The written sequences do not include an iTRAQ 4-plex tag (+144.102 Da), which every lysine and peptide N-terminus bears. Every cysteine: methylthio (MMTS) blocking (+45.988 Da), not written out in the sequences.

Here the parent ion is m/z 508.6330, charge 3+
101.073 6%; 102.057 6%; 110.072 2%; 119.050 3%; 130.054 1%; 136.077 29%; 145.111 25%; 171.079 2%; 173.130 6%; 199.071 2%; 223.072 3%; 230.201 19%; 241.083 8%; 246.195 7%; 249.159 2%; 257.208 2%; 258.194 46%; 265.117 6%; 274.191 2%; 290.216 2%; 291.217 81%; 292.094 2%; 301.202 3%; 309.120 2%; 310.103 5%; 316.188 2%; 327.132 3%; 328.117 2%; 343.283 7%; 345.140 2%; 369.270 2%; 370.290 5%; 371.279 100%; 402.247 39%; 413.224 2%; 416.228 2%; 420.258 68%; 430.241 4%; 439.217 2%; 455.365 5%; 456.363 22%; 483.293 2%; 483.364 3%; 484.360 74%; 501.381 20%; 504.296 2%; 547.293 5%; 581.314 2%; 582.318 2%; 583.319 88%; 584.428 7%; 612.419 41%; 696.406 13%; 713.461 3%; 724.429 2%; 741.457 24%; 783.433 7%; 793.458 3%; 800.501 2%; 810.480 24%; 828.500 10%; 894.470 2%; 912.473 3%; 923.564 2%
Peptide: LLIQESIYEK, probability 99%
PTMs: only the fixed ones | Formula: C65[13C]6H118N14[15N]2O20 | Calculated monoisotopic mass: 1522.8850 Da | Precursor error: -5.2 ppm | Bonds covered: 9 of 9 | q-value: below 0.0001 | Protein: Aldehyde dehydrogenase (DN052_15155, A0A2W1KBF7) | Residues: 307-316 | Species: Acidithiobacillus ferrooxidans | Observed mass: 1522.877 Da
Fragment matches: [(371.279, "b2"), (583.319, "y3"), (291.217, "y1"), (484.360, "b3"), (420.258, "y2"), (258.194, "b1"), (612.419, "b4"), (402.247, "y2-H2O"), (136.077, "immonium Y"), (145.111, "tag ion"), (810.480, "b6-H2O"), (741.457, "b5"), (456.363, "a3"), (230.201, "a1"), (696.406, "y4"), (828.500, "b6"), (343.283, "a2"), (783.433, "y5"), (584.428, "a4"), (327.132, "internal QES-H2O"), (912.473, "y6"), (923.564, "b7-H2O"), (724.429, "b5-NH3"), (894.470, "y6-H2O"), (274.191, "y1-NH3"), (800.501, "a6"), (345.140, "internal QES")]

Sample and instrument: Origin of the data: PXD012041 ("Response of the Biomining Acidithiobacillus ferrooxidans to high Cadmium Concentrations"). This one is from Acidithiobacillus ferrooxidans ATCC 53993. Digestion of the proteins employed trypsin. Tandem mass spectra were obtained on TripleTOF 5600.